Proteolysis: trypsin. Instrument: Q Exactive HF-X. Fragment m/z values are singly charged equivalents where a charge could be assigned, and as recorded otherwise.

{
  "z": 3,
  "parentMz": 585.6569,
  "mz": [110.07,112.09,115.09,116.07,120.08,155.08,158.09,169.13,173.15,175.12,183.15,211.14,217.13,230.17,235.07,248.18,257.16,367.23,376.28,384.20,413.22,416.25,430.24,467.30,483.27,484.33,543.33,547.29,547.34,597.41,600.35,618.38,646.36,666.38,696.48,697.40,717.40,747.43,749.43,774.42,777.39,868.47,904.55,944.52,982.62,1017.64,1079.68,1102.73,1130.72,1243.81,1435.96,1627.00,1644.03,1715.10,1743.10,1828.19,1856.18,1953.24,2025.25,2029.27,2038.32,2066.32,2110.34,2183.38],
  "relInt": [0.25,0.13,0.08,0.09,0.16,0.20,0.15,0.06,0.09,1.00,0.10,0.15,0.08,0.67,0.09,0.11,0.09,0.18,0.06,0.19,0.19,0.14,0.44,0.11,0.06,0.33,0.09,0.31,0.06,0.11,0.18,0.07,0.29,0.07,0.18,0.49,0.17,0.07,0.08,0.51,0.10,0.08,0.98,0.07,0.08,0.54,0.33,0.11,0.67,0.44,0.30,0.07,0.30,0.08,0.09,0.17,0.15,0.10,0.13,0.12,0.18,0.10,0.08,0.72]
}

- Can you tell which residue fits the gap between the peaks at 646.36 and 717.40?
  A difference of 71.04 is observed; it matches alanine (A), residue mass 71.04.

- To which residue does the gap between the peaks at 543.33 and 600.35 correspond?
  A residue mass of 57.02, that of glycine (G), matches the observed gap of 57.02.

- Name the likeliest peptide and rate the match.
  (tmt)-WMVAGLGNPGLPGTR [0.99]

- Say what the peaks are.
  112.09 -> R-NH3 immonium, 158.09 -> y1-NH3, 175.12 -> y1, 230.17 -> whole tag, 413.22 -> y4-NH3, 416.25 -> b1, 430.24 -> y4, 543.33 -> y5, 547.29 -> b2, 600.35 -> y6, 646.36 -> b3, 697.40 -> y7, 717.40 -> b4, 774.42 -> b5, 868.47 -> y9, 944.52 -> b7

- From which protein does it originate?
  Peptidyl-tRNA hydrolase (PTRH1, Q86Y79), residues 31 to 45.